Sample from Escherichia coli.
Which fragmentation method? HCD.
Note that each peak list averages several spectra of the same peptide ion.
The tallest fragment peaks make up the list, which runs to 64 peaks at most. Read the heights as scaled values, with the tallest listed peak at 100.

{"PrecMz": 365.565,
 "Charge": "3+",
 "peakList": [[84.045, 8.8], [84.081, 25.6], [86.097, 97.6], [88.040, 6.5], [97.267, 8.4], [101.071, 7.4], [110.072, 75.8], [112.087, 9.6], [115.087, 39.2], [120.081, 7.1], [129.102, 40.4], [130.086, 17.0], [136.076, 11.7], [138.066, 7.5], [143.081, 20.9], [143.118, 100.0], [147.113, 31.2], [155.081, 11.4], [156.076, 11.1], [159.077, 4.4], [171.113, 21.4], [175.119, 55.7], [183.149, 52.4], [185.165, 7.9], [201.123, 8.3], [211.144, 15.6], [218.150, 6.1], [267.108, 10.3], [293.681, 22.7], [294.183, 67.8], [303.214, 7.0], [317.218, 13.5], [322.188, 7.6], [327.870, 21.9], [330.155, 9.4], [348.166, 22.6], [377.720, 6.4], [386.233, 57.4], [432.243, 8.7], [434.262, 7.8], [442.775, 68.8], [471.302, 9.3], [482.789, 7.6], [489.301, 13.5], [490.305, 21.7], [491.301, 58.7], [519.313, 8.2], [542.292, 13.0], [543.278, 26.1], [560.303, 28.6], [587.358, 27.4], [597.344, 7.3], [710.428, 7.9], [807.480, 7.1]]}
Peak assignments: 175.119 y1; 303.214 y2; 471.302 y4; 386.233 y7^2; 442.775 y8^2; 491.301 y9^2; 327.870 y9^3; 211.144 b2; 377.720 y7-NH3^2; 434.262 y8-NH3^2; 482.789 y9-NH3^2; 183.149 a2; 84.081 imm K-NH3; 86.097 imm L/I; 112.087 imm R-NH3
ID: LPLGSRPAKR
Reliability: almost certain
Intensity explained: 39%; Backbone bonds with an ion: 6 of 9; Protein's organism: Escherichia coli; Stretches of unproven order: G4-R6, P7-A8